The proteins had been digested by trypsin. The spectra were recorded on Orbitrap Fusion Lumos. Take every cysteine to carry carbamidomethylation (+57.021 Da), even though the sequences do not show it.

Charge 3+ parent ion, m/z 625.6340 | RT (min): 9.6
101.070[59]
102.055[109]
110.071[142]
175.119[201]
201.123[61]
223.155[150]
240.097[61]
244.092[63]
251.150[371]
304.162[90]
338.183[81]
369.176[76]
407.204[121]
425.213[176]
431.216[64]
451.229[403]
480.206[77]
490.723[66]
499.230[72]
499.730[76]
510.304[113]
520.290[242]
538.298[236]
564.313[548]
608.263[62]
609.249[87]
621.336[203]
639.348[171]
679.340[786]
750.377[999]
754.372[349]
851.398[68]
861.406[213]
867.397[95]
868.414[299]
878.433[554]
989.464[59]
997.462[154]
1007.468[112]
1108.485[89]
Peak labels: imm. Q at 101.07; imm. E at 102.06; imm. H at 110.07; y1 at 175.12; LS internal at 201.12; a2 at 223.16; NE internal at 244.09; b2 at 251.15; y2 at 304.16; b3 at 338.18; b4-H2O at 407.20; b4 at 425.21; y3 at 451.23; b9-NH3^2 at 490.72; b9^2 at 499.23; b9^2 isotope at 499.73; a5 at 510.30; b5-H2O at 520.29; b5 at 538.30; y4 at 564.31; b6-H2O at 621.34; b6 at 639.35; y5 at 679.34; y6 at 750.38; b7 at 754.37; y7-NH3 at 861.41; b8 at 868.41; y7 at 878.43; y8-H2O at 989.46; b9 at 997.46; y8 at 1007.47; b10-NH3 at 1108.49
Putative IDs:
- HLSSLTDNEQADIFER: 99%
Modified residues: none
Explained intensity: 93%
Order not fixed by the main ion series: H1-L2